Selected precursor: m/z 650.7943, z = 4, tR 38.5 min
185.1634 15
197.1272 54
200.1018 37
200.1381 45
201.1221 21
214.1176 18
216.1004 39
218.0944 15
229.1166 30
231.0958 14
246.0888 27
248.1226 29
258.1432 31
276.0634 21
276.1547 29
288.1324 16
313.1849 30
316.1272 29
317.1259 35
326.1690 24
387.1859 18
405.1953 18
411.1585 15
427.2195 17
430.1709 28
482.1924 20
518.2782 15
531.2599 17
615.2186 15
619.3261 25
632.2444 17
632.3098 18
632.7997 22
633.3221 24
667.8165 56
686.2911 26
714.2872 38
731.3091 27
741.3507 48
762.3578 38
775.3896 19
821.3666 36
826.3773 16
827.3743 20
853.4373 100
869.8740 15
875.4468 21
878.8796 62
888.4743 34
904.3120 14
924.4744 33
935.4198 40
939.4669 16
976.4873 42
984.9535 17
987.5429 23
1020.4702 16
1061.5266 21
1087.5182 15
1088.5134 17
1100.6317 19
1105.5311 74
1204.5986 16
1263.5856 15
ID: WENMAVIDC(cam)FASDHAPHTLEEK
Probability: 99%
PTMs: carbamidomethylation on C9
Calculated monoisotopic mass: 2599.1472 Da
Mass error: +0.4 ppm
Explained intensity: 56%
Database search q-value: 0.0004
Organism: Homo sapiens
Precursor neutral mass: 2599.148 Da
Termini: one end was not made by the enzyme
Fragment annotation:
* 276.1547 = y2
* 405.1953 = y3
* 518.2782 = y4
* 619.3261 = y5
* 853.4373 = y7
* 427.2195 = y7^2
* 924.4744 = y8
* 1061.5266 = y9
* 1263.5856 = y11
* 667.8165 = y12^2
* 741.3507 = y13^2
* 821.3666 = y14^2
* 878.8796 = y15^2
* 935.4198 = y16^2
* 984.9535 = y17^2
* 1020.4702 = y18^2
* 316.1272 = b2
* 430.1709 = b3
* 632.2444 = b5
* 731.3091 = b6
* 258.1432 = y2-H2O
* 387.1859 = y3-H2O
* 869.8740 = y15-H2O^2
* 615.2186 = b5-NH3
* 714.2872 = b6-NH3
* 826.3773 = b7-H2O
* 827.3743 = b7-NH3
* 288.1324 = a2
* 201.1221 = ID-CO internal
* 218.0944 = NM-CO internal
* 229.1166 = ID internal
* 246.0888 = NM internal
* 276.0634 = DC(cam) internal
* 317.1259 = NMA internal
* 411.1585 = ASDH internal

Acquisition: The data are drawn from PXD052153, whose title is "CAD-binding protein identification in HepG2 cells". The sample comes from Homo sapiens. Anti-FLAG M2 agarose pull-down of FLAG-CAD from HepG2 cells, washed in ammonium bicarbonate, on-bead DTT/IAA reduction-alkylation and trypsin digestion, C18 cleanup; LC-MS/MS on Q Exactive. Experimental condition: strain: HepG2; material: cell lysate; genotype: stable expression of FLAG-tagged CAD; treatment: pull-down with bait FLAG-CAD; extract: anti-FLAG M2 affinity purification, on-bead tryptic digest. Digest: trypsin. Mass spectrometer: Q Exactive. Fragmentation method: HCD.